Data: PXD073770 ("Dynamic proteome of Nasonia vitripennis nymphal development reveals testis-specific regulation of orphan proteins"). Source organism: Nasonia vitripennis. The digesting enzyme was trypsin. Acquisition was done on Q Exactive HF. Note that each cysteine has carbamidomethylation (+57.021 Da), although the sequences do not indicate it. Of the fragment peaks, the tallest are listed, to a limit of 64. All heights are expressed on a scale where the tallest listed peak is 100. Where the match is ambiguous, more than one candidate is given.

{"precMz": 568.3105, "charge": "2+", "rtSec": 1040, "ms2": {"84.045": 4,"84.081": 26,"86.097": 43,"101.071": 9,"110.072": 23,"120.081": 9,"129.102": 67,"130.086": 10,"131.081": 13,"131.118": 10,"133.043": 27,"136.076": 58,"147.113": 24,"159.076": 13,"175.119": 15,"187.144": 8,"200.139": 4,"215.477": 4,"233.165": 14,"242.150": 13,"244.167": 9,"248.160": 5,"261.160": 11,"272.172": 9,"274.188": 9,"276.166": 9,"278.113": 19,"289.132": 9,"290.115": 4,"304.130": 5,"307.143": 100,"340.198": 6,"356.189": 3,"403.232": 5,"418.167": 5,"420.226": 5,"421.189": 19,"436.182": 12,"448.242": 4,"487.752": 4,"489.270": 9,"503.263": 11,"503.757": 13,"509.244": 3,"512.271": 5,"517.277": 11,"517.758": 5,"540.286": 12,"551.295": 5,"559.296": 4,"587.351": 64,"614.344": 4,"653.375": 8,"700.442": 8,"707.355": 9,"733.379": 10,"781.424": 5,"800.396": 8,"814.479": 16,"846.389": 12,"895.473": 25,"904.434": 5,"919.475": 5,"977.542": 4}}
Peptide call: GTYNIPNKTK (very strong, 99%)
Calculated mass: 1134.6033 Da
Precursor error: +2.7 ppm
Share of listed intensity explained: 42%
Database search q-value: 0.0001
Neutral mass: 1134.606 Da
Order not fixed by the main ion series: G1-T2, P6-K8
Fragment assignments: 84.081 imm. K-NH3, 86.097 imm. L/I, 129.102 y1-H2O, 130.086 y1-NH3, 131.081 a2, 136.076 imm. Y, 147.113 y1, 159.076 b2, 248.160 y2, 304.130 b3-H2O, 340.198 int. PNK, 436.182 b4, 489.270 y8 2+, 587.351 y5, 700.442 y6, 814.479 y7, 977.542 y8